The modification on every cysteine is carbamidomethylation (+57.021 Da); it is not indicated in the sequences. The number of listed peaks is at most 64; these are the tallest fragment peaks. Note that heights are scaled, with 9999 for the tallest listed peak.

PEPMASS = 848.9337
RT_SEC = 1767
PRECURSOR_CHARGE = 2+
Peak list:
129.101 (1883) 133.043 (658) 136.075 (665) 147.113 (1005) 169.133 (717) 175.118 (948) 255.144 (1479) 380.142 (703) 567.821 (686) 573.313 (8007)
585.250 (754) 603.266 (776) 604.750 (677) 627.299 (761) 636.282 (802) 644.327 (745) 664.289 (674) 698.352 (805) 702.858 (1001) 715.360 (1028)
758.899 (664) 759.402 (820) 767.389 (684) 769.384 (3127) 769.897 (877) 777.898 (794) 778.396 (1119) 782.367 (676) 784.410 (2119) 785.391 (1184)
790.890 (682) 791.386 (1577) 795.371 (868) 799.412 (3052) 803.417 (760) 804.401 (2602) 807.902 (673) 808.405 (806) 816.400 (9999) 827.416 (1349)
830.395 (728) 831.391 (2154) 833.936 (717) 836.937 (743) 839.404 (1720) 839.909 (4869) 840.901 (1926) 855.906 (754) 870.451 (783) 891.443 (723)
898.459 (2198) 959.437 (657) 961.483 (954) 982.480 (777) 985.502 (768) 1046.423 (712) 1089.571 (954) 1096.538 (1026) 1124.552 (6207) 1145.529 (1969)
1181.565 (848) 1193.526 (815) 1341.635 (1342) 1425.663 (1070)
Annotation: y1 (175.118) | y5 (573.313) | y7 (799.412) | y9 (985.502) | y10 (1145.529) | y14++ (777.898) | b9 (898.459) | b11 (1124.552) | b12 (1181.565) | y2-NH3 (255.144) | y12-NH3 (1341.635) | y14-NH3++ (769.384) | y15-H2O++ (804.401) | b8-NH3 (782.367) | imm. C(cam) (133.043) | y14++ iso1 (778.396)
First choice: AAPVGRCSVPEGPFPR (fairly high)
Molecular formula: C74H117N23O21S
Precursor mass error: +0.8 ppm
Cleavages seen: 7 of 15
Measured neutral mass: 1695.853 Da
Order not fixed by the main ion series: P3-R6, S8-V9, P10-E11, P13-P15

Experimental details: Fragment ions were generated by HCD. The sample consists of synthetic peptides.